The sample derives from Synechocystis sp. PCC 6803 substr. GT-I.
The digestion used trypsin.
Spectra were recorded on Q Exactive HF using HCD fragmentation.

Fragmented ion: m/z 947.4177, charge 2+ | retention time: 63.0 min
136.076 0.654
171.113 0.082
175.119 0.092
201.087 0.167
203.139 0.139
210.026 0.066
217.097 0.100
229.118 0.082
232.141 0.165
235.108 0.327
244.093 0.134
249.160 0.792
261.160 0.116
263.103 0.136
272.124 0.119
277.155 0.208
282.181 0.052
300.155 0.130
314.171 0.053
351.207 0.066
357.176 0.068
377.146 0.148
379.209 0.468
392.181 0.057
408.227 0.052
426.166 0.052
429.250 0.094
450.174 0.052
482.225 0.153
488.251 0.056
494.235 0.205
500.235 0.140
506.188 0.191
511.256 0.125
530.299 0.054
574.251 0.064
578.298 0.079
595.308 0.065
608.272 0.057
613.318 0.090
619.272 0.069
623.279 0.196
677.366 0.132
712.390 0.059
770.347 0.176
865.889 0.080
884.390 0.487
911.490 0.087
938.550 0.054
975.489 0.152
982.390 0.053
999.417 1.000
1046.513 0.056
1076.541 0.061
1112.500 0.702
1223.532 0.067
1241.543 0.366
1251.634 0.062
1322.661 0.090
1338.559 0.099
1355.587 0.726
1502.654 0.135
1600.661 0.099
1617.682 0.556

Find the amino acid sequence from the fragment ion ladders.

Precursor m/z = 947.4177, charge = 2+, neutral mass = 1892.821 Da.

y series from the C-terminal end, starting value H2O + H+ (19.018):
y1 175.119: +156.101 = R
y2 232.141: +57.022 = G
y3 379.209: +147.068 = F
y4 494.235: +115.026 = D
y5 623.279: +129.044 = E
y6 770.347: +147.068 = F
y7 884.390: +114.043 = N
y8 999.417: +115.027 = D
y9 1112.500: +113.083 = L/I
y10 1241.543: +129.043 = E
y11 1355.587: +114.044 = N
y12 1502.654: +147.067 = F
y13 1617.682: +115.028 = possibly D
The whole peptide (MH+) lies 276.15 above the last y ion, matching a mass that would fit L/I + Y

Here is the b series, read from the N-terminus and starting from a proton (1.007):
b2 277.155: +276.148 = a mass that would fit L/I + Y
b3 392.181: +115.026 = possibly D

Sequence with mass gaps: [gap 276.148][gap 115.026]FNELDNFEDFGR. I and L are not distinguished.

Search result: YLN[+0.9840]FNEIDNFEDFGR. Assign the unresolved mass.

276.148 = YL (calculated 276.147)
115.026 = N[+0.9840] (calculated 115.027)
Whole peptide: calculated 1892.822 Da, measured 1892.821.

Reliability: very strong, 99%
Interpreted peaks: 175.119: y1; 232.141: y2; 379.209: y3; 494.235: y4; 623.279: y5; 770.347: y6; 884.390: y7; 999.417: y8; 1112.500: y9; 1241.543: y10; 1355.587: y11; 1502.654: y12; 1617.682: y13; 865.889: y14^2; 277.155: b2; 392.181: b3; 982.390: y8-17; 1223.532: y10-18; 1338.559: y11-17; 1600.661: y13-17; 249.160: a2; 229.118: int(LN[+0.9840]); 235.108: int(N[+0.9840]F-28); 244.093: int(NE); 263.103: int(N[+0.9840]F); 357.176: int(NEI); 377.146: int(N[+0.9840]FN); 506.188: int(N[+0.9840]FNE); 136.076: immonium Y